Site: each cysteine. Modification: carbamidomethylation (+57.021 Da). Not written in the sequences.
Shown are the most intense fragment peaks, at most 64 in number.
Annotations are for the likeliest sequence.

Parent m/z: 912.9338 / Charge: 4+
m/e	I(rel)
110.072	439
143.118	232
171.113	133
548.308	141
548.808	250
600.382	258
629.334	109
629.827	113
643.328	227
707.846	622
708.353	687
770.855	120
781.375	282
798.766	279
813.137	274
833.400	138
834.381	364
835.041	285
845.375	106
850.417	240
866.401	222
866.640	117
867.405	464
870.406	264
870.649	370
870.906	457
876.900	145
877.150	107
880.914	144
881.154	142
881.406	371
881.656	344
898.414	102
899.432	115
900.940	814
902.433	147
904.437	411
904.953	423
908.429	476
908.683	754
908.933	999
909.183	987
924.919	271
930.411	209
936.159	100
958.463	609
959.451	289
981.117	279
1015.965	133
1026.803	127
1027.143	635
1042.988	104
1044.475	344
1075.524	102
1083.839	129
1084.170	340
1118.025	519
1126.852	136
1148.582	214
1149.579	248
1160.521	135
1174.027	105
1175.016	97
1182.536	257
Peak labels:
  908.933 prec-NH3++++ isotope
  909.183 prec-NH3++++ 2nd isotope
  900.940 y17++
  908.683 prec-NH3++++
  708.353 b13++ isotope
  707.846 b13++
  958.463 y18++
  1118.025 y21++
  908.429 prec-H2O++++
  867.405 b16++
  870.906 y32++++ 2nd isotope
  110.072 Imm-H
  870.649 y32++++ isotope
  834.381 y23+++
  1044.475 y20++
  781.375 b14++
  981.117 y27+++
  924.919 b17++
  870.406 y32++++
  600.382 y5
  1182.536 y22++
  1149.579 b11 isotope
  850.417 y16++
  143.118 a2
  643.328 b12++
  1148.582 b11
  548.308 y9++
  171.113 b2
  1015.965 y19++
  1026.803 y28+++
  1174.027 y22-NH3++
First choice: GLTEGLHGFHVHEFGDN[Deamidated]TAGCTSAGPHFNPLSRK
Confidence in the match: probable, 90%
Alternatives: n/a
Modifications: deamidation on N17; Elemental formula: C159H234N48O50S; Theoretical neutral mass: 3647.6964 Da; Intensity explained: 65%; Bonds covered: 13 of 33; Protein: Superoxide dismutase [Cu-Zn] (SOD1, P00441); Location: 38-71; Species: Homo sapiens; Observed mass: 3647.706 Da; Order not shown by the fragments: G1-L2, T3-L6, G8-V11, A19-G25, P26-N29, P30-K34

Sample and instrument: Organism(s): Homo sapiens. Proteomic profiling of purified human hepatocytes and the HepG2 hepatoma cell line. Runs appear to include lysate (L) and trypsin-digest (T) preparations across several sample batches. Experimental condition: method: Q Exactive, LC-MS/MS. For digestion, trypsin was used. The technique used to fragment the peptides was HCD.